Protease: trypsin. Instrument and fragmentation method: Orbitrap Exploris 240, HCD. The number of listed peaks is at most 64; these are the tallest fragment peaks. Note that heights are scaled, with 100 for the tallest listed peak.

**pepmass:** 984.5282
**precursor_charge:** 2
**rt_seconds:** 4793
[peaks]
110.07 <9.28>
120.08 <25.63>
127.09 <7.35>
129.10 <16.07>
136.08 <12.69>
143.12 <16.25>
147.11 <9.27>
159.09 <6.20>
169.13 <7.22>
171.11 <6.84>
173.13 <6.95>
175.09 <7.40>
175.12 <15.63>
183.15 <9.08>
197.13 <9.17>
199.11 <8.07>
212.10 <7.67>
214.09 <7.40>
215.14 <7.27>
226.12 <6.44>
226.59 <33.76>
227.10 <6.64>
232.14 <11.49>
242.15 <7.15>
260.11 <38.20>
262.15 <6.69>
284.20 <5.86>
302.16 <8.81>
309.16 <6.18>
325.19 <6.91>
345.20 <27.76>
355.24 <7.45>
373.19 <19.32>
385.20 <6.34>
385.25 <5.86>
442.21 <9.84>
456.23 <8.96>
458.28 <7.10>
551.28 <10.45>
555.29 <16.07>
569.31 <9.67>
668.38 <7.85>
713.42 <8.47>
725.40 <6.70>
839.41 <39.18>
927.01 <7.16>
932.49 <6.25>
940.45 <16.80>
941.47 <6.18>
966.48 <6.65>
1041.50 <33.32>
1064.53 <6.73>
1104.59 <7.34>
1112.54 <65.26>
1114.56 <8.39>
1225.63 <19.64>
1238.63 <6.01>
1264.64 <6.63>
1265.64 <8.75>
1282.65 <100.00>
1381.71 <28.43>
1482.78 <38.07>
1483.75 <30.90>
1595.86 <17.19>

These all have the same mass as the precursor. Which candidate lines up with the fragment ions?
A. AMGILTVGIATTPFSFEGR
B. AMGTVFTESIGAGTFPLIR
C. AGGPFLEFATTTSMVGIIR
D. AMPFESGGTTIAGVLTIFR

Final answer: A, AMGILTVGIATTPFSFEGR. b and y ions matched in the spectrum: 13 for A, 2 for B, 1 for C and 1 for D.

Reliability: firm
Ion assignments: imm(F) (120.08), internal-GI-CO (143.12), internal-GI (171.11), a2 (175.09), y1 (175.12), internal-LT-H2O (197.13), internal-TP (199.11), internal-LT (215.14), y2 (232.14), internal-GIA (242.15), b3 (260.11), internal-GIL (284.20), internal-MGI (302.16), a4 (345.20), b4 (373.19), b6-H2O (569.31), b7-H2O (668.38), b8-H2O (725.40), y7 (839.41), y8 (940.45), y9 (1041.50), y10 (1112.54), y11 (1225.63), y12-H2O (1264.64), y12-NH3 (1265.64), y12 (1282.65), y13 (1381.71), y14 (1482.78), y15 (1595.86)